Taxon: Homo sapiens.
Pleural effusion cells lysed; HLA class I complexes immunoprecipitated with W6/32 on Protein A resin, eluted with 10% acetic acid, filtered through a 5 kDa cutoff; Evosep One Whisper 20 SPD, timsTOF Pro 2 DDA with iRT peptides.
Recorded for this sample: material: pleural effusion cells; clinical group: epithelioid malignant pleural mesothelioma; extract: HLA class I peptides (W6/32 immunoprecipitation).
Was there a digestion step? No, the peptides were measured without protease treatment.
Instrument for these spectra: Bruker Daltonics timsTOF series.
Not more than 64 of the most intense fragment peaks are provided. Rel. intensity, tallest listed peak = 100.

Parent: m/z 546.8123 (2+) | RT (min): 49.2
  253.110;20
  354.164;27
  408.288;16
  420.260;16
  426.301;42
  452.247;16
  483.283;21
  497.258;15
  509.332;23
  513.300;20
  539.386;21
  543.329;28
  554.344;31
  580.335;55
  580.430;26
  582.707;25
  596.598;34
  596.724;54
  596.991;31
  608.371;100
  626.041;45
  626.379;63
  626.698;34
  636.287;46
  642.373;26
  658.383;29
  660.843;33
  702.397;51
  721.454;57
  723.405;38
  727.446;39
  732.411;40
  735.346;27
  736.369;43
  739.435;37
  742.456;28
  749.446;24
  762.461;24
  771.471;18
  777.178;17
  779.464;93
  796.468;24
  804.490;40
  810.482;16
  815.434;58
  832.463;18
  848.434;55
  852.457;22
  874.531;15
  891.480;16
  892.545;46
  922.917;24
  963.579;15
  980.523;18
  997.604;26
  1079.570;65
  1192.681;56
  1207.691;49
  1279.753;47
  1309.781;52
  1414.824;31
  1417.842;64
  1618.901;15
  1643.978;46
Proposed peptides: {"EAIAKLITSF": "high"}
Mods: none | Molecular formula: C51H85N11O15 | Calculated monoisotopic mass: 1091.6227 Da | Explained intensity: 24% | Bonds covered: 6 of 9 | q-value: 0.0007 | Organism: Homo sapiens | Neutral mass: 1091.610 Da
Explained peaks: 354.164 (y3+), 426.301 (IAKL internal), 513.300 (b5+), 580.335 (y5+), 608.371 (b6-H2O+), 626.379 (b6+), 721.454 (b7-H2O+), 779.464 (y7+), 874.531 (y8-H2O+), 892.545 (y8+), 963.579 (y9+)